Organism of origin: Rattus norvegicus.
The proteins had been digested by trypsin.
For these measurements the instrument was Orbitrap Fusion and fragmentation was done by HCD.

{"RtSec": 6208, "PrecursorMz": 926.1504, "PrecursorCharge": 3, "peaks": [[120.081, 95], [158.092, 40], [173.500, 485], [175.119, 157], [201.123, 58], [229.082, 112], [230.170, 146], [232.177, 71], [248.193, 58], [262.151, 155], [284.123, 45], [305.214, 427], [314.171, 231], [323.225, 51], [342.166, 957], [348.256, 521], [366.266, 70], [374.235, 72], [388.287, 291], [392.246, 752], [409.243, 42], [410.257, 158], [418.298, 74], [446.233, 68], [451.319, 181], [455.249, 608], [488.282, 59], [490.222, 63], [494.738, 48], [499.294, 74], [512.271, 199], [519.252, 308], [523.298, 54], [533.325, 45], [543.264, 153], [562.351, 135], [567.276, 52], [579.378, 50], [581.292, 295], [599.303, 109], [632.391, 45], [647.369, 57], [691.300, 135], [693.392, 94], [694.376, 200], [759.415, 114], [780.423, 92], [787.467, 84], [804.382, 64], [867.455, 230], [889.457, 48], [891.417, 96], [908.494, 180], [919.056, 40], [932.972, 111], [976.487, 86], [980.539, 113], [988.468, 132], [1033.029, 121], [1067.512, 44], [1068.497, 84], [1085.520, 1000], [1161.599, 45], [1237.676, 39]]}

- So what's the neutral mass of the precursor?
  2775.429 Da. Working: subtract the proton mass 1.00728 from the m/z, then multiply by 3.

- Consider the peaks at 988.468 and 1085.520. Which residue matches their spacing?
  The gap equals 97.052 and corresponds to proline (P), which has a residue mass of 97.053.

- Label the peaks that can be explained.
  y_10: 1085.520
b_3: 342.166
b_4: 455.249
tag ion: 305.214
y_4: 519.252
b_6-H2O: 581.292
a_3: 314.171
b_7-H2O: 694.376
b_5: 512.271
y_1: 175.119
y_2: 262.151
y_10^2+: 543.264
int EK(tmtpro): 562.351
y_6: 691.300
y_9: 988.468
y_16^2+: 1033.029
y_11^2+: 759.415
b_2: 229.082
y_14^2+: 932.972
b_6: 599.303
y_8: 891.417
int MEK(tmtpro): 693.392
int SMEK(tmtpro): 780.423
y_15^2+: 976.487
y_10-NH3: 1068.497
y_7: 804.382
int SI: 201.123
int PPSLGD: 567.276
y_9^2+: 494.738
y_13^2+: 889.457
y_19^2+: 1161.599
y_10-H2O: 1067.512
y_1-NH3: 158.092

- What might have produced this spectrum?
  (ac)-ADLLGSILSSMEK(tmtpro)PPSLGDQESR (prob. 99%)

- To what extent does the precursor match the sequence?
  Against the calculated m/z of 926.1501, the error is +0.3 ppm.

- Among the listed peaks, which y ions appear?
  y1, y2, y4, y6, y7, y8, y9, y10, y11, y13, y14, y15, y16 and y19.